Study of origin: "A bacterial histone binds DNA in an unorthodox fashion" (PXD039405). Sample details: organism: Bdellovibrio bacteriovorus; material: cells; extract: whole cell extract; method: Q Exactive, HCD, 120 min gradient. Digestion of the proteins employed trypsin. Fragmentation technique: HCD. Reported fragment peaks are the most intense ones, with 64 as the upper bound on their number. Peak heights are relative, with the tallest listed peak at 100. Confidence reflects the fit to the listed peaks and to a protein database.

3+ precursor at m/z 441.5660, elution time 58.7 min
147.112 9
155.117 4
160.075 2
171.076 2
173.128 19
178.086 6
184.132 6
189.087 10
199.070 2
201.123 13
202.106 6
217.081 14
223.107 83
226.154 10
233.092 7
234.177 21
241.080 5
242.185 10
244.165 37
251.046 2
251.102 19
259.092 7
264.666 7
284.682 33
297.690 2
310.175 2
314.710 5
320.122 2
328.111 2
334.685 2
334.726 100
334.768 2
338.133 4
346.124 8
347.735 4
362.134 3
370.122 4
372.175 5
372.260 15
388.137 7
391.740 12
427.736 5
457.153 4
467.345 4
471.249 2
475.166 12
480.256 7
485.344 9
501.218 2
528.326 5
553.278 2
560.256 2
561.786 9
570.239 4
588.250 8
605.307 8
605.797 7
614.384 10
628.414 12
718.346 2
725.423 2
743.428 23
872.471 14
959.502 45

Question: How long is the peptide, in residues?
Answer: It has 11 residues.

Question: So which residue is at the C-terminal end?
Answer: Lysine, K.

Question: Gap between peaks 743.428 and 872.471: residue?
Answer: The difference is 129.043, which corresponds to glutamate (E), residue mass 129.043.

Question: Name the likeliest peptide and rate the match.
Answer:
  LSYSEEELKPK - 0.99

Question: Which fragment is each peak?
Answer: 147.112 -> y1 | 173.128 -> a2 | 201.123 -> b2 | 226.154 -> y2-H2O | 244.165 -> y2 | 320.122 -> internal SYS-H2O | 328.111 -> internal SEE-H2O | 338.133 -> internal SYS | 346.124 -> internal SEE | 370.122 -> internal EEE-H2O | 372.175 -> internal EEL | 372.260 -> y3 | 388.137 -> internal EEE | 427.736 -> y7-H2O++ | 471.249 -> y8-H2O++ | 475.166 -> internal SEEE | 480.256 -> y8++ | 485.344 -> y4 | 501.218 -> internal EEEL | 553.278 -> y9-NH3++ | 561.786 -> y9++ | 605.307 -> y10++ | 614.384 -> y5 | 725.423 -> y6-H2O | 743.428 -> y6 | 872.471 -> y7 | 959.502 -> y8